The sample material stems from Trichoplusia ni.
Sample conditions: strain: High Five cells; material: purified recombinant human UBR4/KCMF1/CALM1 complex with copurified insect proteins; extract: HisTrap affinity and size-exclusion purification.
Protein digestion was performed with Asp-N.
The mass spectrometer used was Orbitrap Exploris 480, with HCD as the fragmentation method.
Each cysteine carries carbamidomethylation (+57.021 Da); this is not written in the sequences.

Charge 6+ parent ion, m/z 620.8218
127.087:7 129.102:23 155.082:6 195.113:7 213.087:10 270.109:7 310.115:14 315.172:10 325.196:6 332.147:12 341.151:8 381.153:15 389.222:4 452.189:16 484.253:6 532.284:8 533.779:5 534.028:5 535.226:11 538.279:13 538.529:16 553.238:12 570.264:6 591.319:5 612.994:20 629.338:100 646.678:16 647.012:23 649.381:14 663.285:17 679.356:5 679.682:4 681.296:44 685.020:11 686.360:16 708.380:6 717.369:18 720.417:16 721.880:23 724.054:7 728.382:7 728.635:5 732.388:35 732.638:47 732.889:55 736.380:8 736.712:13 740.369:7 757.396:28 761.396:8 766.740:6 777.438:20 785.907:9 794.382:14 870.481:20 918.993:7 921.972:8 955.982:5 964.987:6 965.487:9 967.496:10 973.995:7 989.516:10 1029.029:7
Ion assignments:
m/z 532.284: y6
m/z 629.338: y7
m/z 315.172: y7 2+
m/z 757.396: y8
m/z 870.481: y9
m/z 918.993: y18 2+
m/z 612.994: y18 3+
m/z 646.678: y19 3+
m/z 685.020: y20 3+
m/z 717.369: y21 3+
m/z 736.380: y22 3+
m/z 310.115: b3
m/z 381.153: b4
m/z 452.189: b5
m/z 553.238: b6
m/z 681.296: b7
m/z 341.151: b7 2+
m/z 794.382: b8
m/z 686.360: b14 2+
m/z 721.880: b15 2+
m/z 785.907: b17 2+
m/z 740.369: y8-NH3
m/z 591.319: y12-H2O 2+
m/z 535.226: b6-H2O
m/z 663.285: b7-H2O
m/z 332.147: b7-H2O 2+
m/z 127.087: int GP-CO
m/z 155.082: int GP
m/z 213.087: int PD
m/z 270.109: int GPD
m/z 325.196: int PAR
m/z 484.253: int TPER
m/z 647.012: y19 3+ isotope
m/z 736.712: y22 3+ isotope
Top hit: DGHAATQIPARPVGAAGPDTPERPASNSKLQPGARASA
Assignment confidence: 90%
Modifications: none
Theoretical neutral mass: 3718.8888 Da
Share of listed intensity explained: 59%
Bond coverage: 17 of 37
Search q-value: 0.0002
Species: Trichoplusia ni
Neutral mass: 3718.887 Da